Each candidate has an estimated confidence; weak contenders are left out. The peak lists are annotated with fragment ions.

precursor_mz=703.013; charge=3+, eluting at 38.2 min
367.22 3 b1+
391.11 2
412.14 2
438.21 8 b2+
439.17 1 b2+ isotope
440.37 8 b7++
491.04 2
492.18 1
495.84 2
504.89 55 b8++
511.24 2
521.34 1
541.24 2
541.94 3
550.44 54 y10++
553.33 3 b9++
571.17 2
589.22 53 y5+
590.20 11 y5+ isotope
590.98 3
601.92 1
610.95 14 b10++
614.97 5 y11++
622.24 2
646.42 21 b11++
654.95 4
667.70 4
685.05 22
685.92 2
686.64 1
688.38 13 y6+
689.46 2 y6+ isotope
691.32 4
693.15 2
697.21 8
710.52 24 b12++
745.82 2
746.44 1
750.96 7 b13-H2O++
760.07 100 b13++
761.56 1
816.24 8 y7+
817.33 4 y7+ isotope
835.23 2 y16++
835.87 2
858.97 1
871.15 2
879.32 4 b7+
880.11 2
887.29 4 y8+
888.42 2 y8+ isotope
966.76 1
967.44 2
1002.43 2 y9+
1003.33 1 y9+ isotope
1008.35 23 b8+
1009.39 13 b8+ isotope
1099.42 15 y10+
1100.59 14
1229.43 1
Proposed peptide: [TMT6plex]-HAPGTGEEPDAQVPTSER
Match probability: 99%
Organism: Mus musculus | Order taken from the database: P3-E7, P14-R18

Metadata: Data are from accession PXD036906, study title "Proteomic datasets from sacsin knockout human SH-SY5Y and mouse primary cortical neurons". The biological material was derived from Mus musculus. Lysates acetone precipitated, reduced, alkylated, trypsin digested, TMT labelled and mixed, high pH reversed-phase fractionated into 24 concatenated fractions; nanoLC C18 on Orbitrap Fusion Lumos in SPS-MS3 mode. Protease: trypsin. Precursor fragmentation: CID. Expect fragment mass errors of up to 0.5 m/z.